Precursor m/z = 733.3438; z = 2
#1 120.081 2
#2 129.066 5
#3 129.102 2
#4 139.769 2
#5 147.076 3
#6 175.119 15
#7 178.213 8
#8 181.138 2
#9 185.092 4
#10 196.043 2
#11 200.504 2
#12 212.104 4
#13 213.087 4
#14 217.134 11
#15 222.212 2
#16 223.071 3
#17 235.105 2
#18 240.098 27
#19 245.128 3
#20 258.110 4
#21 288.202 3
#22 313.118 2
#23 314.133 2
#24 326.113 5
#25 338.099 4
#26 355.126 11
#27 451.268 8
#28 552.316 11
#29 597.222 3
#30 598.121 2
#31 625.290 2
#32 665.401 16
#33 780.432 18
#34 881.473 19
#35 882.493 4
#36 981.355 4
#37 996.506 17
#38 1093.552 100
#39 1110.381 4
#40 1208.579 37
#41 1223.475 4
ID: EQDPDTDLTYLR
Est. probability: 0.99
PTMs: none; Chemical formula: C62H96N16O25; Theoretical neutral mass: 1464.6733 Da; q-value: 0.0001; Measured neutral mass: 1464.673 Da; Order not fixed by the main ion series: E1-Q2
Fragment matches: 1093.552 (y9), 1208.579 (y10), 240.098 (b2-H2O), 881.473 (y7), 780.432 (y6), 996.506 (y8), 665.401 (y5), 175.119 (y1), 552.316 (y4), 355.126 (b3-H2O), 451.268 (y3), 258.110 (b2), 213.087 (internal-DP), 185.092 (internal-DP-CO), 288.202 (y2), 314.133 (internal-PDT)

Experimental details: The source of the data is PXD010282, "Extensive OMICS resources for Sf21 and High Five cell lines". Species listed for the study: Spodoptera frugiperda and Trichoplusia ni. Conditions of this sample: strain: High Five; material: cells; extract: tryptic peptides, high pH reversed-phase prefractionated; method: MaxQuant Andromeda peak list, HCD FTMS. The peptides result from digestion with trypsin. Charge deconvolution was applied to those fragments whose charge was readable.